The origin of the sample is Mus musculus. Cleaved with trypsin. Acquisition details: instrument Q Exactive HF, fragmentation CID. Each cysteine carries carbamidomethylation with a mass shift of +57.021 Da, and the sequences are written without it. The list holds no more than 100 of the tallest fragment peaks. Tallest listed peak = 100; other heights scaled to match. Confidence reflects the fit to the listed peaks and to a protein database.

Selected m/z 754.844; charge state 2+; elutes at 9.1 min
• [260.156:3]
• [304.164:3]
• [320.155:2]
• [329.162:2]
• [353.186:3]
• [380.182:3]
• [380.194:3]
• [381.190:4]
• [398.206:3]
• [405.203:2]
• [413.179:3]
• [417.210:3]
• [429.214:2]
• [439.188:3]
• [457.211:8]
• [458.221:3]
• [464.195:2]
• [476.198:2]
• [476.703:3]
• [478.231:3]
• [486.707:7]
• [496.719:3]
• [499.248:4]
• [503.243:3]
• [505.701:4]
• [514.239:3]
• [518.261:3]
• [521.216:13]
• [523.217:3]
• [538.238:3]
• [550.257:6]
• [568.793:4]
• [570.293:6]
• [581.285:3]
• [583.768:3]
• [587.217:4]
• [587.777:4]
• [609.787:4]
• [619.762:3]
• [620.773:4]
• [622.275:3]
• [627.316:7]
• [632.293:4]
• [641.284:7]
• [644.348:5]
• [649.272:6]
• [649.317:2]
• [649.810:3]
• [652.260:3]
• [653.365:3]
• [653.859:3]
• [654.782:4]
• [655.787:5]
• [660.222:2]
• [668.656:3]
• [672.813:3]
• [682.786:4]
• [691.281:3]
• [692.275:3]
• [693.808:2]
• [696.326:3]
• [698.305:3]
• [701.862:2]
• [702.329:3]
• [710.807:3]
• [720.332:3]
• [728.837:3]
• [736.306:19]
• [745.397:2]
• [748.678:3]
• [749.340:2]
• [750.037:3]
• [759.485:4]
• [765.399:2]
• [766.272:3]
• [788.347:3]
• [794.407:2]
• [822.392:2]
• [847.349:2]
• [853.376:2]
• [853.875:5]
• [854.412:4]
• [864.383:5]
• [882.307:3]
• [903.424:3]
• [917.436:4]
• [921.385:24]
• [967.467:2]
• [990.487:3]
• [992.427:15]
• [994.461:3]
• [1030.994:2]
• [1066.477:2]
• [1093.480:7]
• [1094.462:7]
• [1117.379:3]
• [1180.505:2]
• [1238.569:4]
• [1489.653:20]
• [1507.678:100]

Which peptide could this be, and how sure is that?
1) LSAGSTAGQSQGCER (prob. 99%)

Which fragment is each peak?
y_8 921.39; y_6 736.31; y_9 992.43; y_4 521.22; y_10 1093.48; b_8-18 627.32; y_5 649.27; b_7-18 570.29; y_7 864.38; b_6-18 499.25; y_13(2+) 654.78; y_2 304.16; y_10-18(2+) 538.24; y_9(2+) 496.72; b_5-18 398.21; y_14(2+) 698.31; y_7-17 847.35; y_3 464.20; y_11 1180.51

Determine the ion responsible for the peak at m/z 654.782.
The annotation at m/z 654.782 is y_13(2+), which stands for the last 13 residues (AGSTAGQSQGCER), charge 2+.

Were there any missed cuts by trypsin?
None were missed.

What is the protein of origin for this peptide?
Kinesin-like protein KIF7 (Kif7, B7ZNG0), residues 1216 to 1230.

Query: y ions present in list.
y2, y3, y4, y5, y6, y7, y8, y9, y10, y11, y13 and y14.